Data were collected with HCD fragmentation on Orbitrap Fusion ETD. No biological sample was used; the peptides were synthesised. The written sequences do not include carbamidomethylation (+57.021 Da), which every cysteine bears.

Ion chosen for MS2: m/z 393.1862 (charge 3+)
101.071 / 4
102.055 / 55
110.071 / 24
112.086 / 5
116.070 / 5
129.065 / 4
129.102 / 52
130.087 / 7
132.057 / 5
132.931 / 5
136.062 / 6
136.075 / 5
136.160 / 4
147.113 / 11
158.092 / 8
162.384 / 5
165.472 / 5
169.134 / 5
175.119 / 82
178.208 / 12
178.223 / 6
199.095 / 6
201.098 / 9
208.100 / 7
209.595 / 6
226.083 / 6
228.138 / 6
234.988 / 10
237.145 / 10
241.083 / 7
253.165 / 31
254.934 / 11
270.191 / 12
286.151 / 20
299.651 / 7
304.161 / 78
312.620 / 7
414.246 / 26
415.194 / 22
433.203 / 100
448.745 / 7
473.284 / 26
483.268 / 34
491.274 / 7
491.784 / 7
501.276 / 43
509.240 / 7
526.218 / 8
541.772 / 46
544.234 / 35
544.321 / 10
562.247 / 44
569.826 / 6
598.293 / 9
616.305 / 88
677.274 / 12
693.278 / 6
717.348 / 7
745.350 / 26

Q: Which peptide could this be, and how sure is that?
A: LRSGSDEEER (99%)

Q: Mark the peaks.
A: E immonium = 102.055; R-NH3 immonium = 112.086; y1-NH3 = 158.092; y1 = 175.119; y3-H2O 2+ = 208.100; b2-NH3 = 253.165; b2 = 270.191; y2-H2O = 286.151; b6-H2O 2+ = 299.651; y2 = 304.161; b4 = 414.246; y3-H2O = 415.194; y3 = 433.203; a5 = 473.284; b5-H2O = 483.268; b5 = 501.276; y4-H2O = 544.234; y4 = 562.247; b6-H2O = 598.293; b6 = 616.305; y5 = 677.274; a7 = 717.348; b7 = 745.350